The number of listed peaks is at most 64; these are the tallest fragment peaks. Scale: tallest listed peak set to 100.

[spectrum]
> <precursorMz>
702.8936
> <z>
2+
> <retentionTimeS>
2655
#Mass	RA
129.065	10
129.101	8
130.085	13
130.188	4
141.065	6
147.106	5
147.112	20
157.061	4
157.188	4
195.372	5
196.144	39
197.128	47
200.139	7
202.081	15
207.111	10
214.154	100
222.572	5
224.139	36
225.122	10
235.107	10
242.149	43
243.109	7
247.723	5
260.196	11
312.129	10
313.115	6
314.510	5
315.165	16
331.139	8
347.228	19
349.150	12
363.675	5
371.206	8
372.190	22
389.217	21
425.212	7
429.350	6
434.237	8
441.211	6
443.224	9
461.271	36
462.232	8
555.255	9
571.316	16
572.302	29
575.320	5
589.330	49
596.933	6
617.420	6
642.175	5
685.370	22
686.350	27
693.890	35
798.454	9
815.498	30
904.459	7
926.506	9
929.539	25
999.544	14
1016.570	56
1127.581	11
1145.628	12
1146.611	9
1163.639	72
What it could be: {"QLFSNLIQNSLK": "99%"}
Modified residues: none
Elemental formula: C63H105N17O19
Theoretical neutral mass: 1403.7773 Da
Mass error: -3.3 ppm
Explained intensity: 79%
Backbone bonds with an ion: 9 of 11
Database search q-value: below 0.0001
Source protein: histidine kinase (Fjoh_3936, A5FCX0)
Protein positions: 638-649
Protein's organism: Flavobacterium johnsoniae
Fragment ions: 147.112 (y1) | 260.196 (y2) | 347.228 (y3) | 461.271 (y4) | 589.330 (y5) | 815.498 (y7) | 929.539 (y8) | 1016.570 (y9) | 1163.639 (y10) | 242.149 (b2) | 389.217 (b3) | 129.101 (y1-H2O) | 130.085 (y1-NH3) | 571.316 (y5-H2O) | 572.302 (y5-NH3) | 999.544 (y9-NH3) | 1145.628 (y10-H2O) | 1146.611 (y10-NH3) | 224.139 (b2-H2O) | 225.122 (b2-NH3) | 371.206 (b3-H2O) | 372.190 (b3-NH3) | 685.370 (b6-H2O) | 686.350 (b6-NH3) | 798.454 (b7-H2O) | 926.506 (b8-H2O) | 1127.581 (b10-H2O) | 214.154 (a2) | 693.890 (prec-H2O²⁺) | 202.081 (internal SN) | 207.111 (internal FS-CO) | 235.107 (internal FS) | 243.109 (internal QN) | 315.165 (internal SNL) | 331.139 (internal FSN-H2O) | 349.150 (internal FSN) | 443.224 (internal IQNS) | 462.232 (internal LFSN)

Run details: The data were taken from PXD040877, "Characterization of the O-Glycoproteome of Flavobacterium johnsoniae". The sample material stems from Flavobacterium johnsoniae UW101. Sample details: strain: UW101; extract: SDS-PAGE gel bands, trypsin digest. The peptides come from proteins digested with trypsin. The instrument in this experiment was Orbitrap Fusion Lumos.